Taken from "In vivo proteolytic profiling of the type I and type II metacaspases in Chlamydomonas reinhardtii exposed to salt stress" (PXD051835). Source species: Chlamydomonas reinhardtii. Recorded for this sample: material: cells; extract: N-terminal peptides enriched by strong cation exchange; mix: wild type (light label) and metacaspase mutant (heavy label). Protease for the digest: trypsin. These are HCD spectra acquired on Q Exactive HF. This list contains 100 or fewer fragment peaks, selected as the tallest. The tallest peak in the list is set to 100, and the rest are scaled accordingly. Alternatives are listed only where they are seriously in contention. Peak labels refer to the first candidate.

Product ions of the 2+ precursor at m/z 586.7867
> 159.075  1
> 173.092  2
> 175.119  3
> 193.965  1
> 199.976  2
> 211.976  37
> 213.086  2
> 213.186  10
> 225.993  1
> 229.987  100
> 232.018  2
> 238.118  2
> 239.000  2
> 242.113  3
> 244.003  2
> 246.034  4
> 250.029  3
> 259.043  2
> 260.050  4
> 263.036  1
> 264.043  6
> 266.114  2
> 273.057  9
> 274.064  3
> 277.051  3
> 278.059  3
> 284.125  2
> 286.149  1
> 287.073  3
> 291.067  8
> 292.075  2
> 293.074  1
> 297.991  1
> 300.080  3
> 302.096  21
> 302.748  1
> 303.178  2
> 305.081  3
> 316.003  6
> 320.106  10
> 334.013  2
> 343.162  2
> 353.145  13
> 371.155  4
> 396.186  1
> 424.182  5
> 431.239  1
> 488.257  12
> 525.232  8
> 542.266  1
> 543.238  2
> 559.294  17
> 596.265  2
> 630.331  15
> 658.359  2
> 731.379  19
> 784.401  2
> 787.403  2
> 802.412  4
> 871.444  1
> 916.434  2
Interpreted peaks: 175.119 [y1]; 213.086 [b2]; 266.114 [b3-H2O]; 284.125 [b3]; 286.149 [y2-NH3]; 303.178 [y2]; 343.162 [a4]; 353.145 [b4-H2O]; 371.155 [b4]; 424.182 [b5-H2O]; 431.239 [y3]; 488.257 [y4]; 525.232 [b6-H2O]; 542.266 [y5-NH3]; 543.238 [b6]; 559.294 [y5]; 596.265 [b7-H2O]; 630.331 [y6]; 731.379 [y7]; 784.401 [y8-H2O]; 802.412 [y8]; 871.444 [y9-H2O]
Leading candidate: [-17.0265]-QTASATAAGQQR - confident, 99%
Mods: cyclisation to pyroglutamate on the N-terminus | Precursor mass error: +0.6 ppm | Backbone bonds with an ion: 10 of 11 | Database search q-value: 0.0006